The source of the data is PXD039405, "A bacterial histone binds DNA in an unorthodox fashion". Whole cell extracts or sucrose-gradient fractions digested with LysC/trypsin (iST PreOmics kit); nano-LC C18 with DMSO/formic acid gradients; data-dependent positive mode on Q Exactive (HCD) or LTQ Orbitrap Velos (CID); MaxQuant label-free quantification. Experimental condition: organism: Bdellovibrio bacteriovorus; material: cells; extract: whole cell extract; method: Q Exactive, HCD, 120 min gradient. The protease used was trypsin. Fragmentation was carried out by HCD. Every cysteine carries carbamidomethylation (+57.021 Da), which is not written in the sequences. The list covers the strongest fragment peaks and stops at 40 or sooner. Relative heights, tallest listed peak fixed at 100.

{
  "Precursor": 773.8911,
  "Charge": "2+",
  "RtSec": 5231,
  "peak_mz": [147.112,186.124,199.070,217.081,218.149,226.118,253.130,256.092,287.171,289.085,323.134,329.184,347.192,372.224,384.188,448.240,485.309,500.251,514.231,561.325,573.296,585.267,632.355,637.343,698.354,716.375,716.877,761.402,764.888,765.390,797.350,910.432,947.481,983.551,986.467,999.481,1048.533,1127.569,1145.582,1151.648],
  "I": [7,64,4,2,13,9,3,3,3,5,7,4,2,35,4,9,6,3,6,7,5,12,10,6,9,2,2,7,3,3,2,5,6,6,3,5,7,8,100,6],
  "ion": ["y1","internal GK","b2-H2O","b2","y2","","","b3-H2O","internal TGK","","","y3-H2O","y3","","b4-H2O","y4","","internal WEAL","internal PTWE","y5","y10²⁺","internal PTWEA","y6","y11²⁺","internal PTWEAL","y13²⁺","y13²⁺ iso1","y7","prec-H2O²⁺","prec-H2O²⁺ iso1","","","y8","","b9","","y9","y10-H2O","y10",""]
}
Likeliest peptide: DTGKPTWEALTEAK
P(correct): 0.99
Modifications: none | Theoretical neutral mass: 1545.7675 Da | Explained intensity: 78% | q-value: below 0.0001 | Protein match: N-succinylglutamate 5-semialdehyde dehydrogenase (B9G79_17635, A0A1Z3NCT5) | Protein's organism: Bdellovibrio bacteriovorus | Observed mass: 1545.768 Da | Residues the ladder does not order: none